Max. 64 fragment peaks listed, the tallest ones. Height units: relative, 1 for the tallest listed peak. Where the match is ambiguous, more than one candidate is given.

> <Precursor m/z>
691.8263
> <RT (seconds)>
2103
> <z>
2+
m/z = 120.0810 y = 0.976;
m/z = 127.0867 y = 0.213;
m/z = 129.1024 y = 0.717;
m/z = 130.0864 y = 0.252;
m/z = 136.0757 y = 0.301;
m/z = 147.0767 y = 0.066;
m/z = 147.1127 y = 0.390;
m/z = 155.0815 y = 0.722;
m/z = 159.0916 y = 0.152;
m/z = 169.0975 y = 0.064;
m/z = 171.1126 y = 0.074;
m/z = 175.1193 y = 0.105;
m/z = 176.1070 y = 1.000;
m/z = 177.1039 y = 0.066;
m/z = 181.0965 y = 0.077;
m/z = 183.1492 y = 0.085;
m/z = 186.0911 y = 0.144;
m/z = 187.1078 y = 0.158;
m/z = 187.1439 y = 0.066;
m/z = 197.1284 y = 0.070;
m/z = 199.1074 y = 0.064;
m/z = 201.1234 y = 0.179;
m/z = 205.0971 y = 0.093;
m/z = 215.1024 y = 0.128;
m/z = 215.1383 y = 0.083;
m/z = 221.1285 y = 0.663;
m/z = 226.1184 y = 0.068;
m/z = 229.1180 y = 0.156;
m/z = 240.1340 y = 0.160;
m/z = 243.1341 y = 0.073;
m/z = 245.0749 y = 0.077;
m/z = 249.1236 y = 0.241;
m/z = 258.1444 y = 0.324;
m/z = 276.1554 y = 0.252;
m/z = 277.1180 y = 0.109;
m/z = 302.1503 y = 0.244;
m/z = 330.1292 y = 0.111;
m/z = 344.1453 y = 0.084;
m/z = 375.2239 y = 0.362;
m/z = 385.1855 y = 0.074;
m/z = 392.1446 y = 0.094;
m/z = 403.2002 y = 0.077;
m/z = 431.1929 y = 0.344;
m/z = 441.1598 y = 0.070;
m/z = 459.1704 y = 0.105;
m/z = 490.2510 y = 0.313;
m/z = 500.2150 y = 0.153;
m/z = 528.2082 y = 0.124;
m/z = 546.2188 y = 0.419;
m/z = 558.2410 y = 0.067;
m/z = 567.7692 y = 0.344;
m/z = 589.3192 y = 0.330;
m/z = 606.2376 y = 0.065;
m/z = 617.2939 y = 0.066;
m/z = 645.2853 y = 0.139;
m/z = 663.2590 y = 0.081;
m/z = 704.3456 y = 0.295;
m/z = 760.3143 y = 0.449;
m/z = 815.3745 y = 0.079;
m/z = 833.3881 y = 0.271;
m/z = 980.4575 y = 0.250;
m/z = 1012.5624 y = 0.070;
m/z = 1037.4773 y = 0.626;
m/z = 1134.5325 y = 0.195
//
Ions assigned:
ion	m/z
F immonium	120.0810
int. PG-CO	127.0867
y1-H2O	129.1024
y1-NH3	130.0864
y1	147.1127
int. PG	155.0815
int. TP-CO	171.1126
int. GF-CO	177.1039
int. TP-H2O	181.0965
int. DV-CO	187.1078
int. TP	199.1074
int. VE-CO	201.1234
int. GF	205.0971
int. DV	215.1024
a2	221.1285
int. VE	229.1180
int. ED	245.0749
b2	249.1236
y2-H2O	258.1444
y2	276.1554
int. FE	277.1180
int. PGF	302.1503
int. DVD	330.1292
int. EDV	344.1453
y3	375.2239
b4-H2O	385.1855
int. FED	392.1446
b4	403.2002
int. PGFE	431.1929
int. EDVD	459.1704
y4	490.2510
int. PGFED	546.2188
y10++	567.7692
y5	589.3192
int. PGFEDV	645.2853
y6	704.3456
y7-H2O	815.3745
y7	833.3881
y8	980.4575
y9	1037.4773
y10	1134.5325
Hits: {"FTPGFEDVDVEK": 0.99}
Mods: none | Molecular formula: C63H91N13O22 | Bond coverage: 10 of 11 | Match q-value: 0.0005 | Measured neutral mass: 1381.638 Da

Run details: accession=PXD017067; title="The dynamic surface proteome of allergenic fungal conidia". Sample details: organism: Alternaria alternata; material: resting conidia. Protein cleavage by trypsin. Acquired on Q Exactive.